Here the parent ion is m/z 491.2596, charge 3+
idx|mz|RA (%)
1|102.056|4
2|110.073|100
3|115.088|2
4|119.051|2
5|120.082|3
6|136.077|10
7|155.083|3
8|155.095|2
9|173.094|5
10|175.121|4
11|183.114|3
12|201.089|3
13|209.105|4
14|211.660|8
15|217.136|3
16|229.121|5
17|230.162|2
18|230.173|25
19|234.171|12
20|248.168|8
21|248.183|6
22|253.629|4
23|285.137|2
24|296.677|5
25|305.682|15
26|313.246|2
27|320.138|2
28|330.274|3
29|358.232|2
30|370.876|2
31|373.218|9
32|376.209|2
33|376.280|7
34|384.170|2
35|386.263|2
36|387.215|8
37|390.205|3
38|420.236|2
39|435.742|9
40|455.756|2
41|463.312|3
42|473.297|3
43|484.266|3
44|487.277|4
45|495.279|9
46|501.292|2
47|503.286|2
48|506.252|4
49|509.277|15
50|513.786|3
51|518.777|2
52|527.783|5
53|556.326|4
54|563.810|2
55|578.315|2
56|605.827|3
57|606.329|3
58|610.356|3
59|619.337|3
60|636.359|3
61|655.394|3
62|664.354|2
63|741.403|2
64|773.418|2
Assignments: 248.17 = b2^2 | 610.36 = b3 | 305.68 = b3^2 | 773.42 = b4 | 387.22 = b4^2 | 435.74 = b5^2 | 509.28 = b6^2 | 229.12 = y2-H2O | 296.68 = b3-H2O^2 | 173.09 = int AE-CO | 201.09 = int AE | 209.11 = int HA | 285.14 = int FH | 473.30 = int K(tmt)D | 636.36 = int K(tmt)DY | 102.06 = imm E | 110.07 = imm H | 120.08 = imm F | 136.08 = imm Y | 230.17 = whole tag
Sequence: HK(tmt)DYPFHAEV [80%]

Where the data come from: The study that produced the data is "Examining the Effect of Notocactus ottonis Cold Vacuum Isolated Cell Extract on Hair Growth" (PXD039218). Sample details: organism: Mus musculus; material: skin; treatment: vehicle (propylene glycol, ethanol, water); time: 1 week; fraction: 4. The protease here was trypsin. The instrument in this experiment was Q Exactive; ions were fragmented by HCD.